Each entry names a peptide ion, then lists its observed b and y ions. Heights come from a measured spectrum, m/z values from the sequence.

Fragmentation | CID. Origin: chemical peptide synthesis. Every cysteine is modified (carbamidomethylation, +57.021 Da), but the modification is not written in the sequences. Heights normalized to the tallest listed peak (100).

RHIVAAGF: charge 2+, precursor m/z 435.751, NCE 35
166.0863 54 y1+
223.1077 74 y2+
253.6635 10 b4++
289.1821 44 b5++
294.1673 35 b2+
324.7007 35 b6++
353.2114 100 b7++
357.7003 5 y7++
365.1819 33 y4+
407.2514 36 b3+
464.2504 20 y5+
506.3198 69 b4+
577.3344 73 y6+
648.3940 94 b6+
705.4155 54 b7+

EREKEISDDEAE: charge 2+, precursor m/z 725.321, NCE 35
463.1671 5 y4+
494.2407 19 b8++
518.2275 24 y9++
543.2885 29 b4+
551.7542 43 b9++
578.1940 14 y5+
582.7488 5 y10++
616.2755 33 b10++
651.7941 57 b11++
660.7993 100 y11++
665.2261 33 y6+
672.3311 43 b5+
778.3101 10 y7+
785.4152 76 b6+
872.4472 14 b7+
987.4742 57 b8+
1102.5011 24 b9+
1164.4902 5 y10+
1231.5437 10 b10+

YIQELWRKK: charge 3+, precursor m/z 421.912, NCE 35
147.1128 5 y1+
275.2078 1 y2+
277.1547 18 b2+
309.1977 3 y4++
365.7398 4 y5++
405.2133 5 b3+
430.2610 7 y6++
494.2903 100 y7++
495.2638 58 b7++
534.2559 2 b4+
550.8324 32 y8++
559.3113 6 b8++
617.3882 2 y4+
730.4722 3 y5+

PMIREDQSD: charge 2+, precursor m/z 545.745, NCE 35
221.0768 27 y2+
229.1005 27 b2+
249.6465 3 b4++
314.1678 7 b5++
342.1846 9 b3+
349.1354 12 y3+
371.6812 69 b6++
375.1566 6 y6++
431.6987 9 y7++
435.7105 91 b7++
464.1623 8 y4+
479.2266 81 b8++
497.2189 14 y8++
498.2857 32 b4+
593.2050 10 y5+
627.3283 19 b5+
742.3552 100 b6+
749.3060 34 y6+
862.3901 95 y7+
870.4138 90 b7+
957.4459 11 b8+
993.4306 27 y8+

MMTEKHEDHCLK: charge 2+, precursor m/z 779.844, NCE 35
263.0883 6 b2+
364.1359 12 b3+
420.2275 17 y3+
469.7111 1 y7++
493.1785 11 b4+
533.7585 8 y8++
557.2864 81 y4+
570.2341 2 b9++
598.2798 7 y9++
621.2735 16 b5+
648.8037 40 y10++
650.2494 12 b10++
672.3134 23 y5+
706.7914 38 b11++
714.3239 10 y11++
758.3324 11 b6+
801.3560 20 y6+
887.3750 22 b7+
938.4149 89 y7+
1002.4019 100 b8+
1066.5099 18 y8+
1139.4608 14 b9+
1195.5525 9 y9+
1296.6001 3 y10+
1299.4915 6 b10+
1412.5756 1 b11+
1427.6406 1 y11+

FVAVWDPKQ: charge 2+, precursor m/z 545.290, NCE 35
244.1292 2 y4++
247.1441 50 b2+
275.1714 1 y2+
318.1812 53 b3+
337.1689 2 y5++
372.2242 73 y3+
386.7030 4 y6++
417.2496 69 b4+
422.2216 10 y7++
471.7558 5 y8++
472.2554 3 b8++
487.2511 93 y4+
603.3289 26 b5+
673.3304 93 y5+
718.3559 53 b6+
772.3988 29 y6+
815.4086 5 b7+
843.4359 100 y7+
942.5043 1 y8+
943.5036 30 b8+

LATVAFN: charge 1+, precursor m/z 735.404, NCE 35
280.1292 12 y2+
286.1761 6 b3+
351.1663 9 y3+
385.2445 18 b4+
450.2347 18 y4+
456.2816 50 b5+
551.2824 26 y5+
603.3501 100 b6+

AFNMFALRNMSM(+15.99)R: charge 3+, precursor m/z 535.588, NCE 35
175.1190 4 y1+
205.0968 2 y3++
219.1128 7 b2+
270.6171 1 y4++
322.1544 2 y2+
333.1557 4 b3+
405.6891 7 y6++
409.1864 18 y3+
462.2311 10 y7++
464.1962 5 b4+
476.2471 7 b8++
497.7497 8 y8++
571.2839 26 y9++
598.7888 4 b10++
611.2646 3 b5+
636.8041 19 y10++
642.3048 2 b11++
654.2698 7 y5+
682.3018 3 b6+
693.8256 100 y11++
715.8225 3 b12++
767.3598 4 y12++
795.3858 1 b7+
923.4550 1 y7+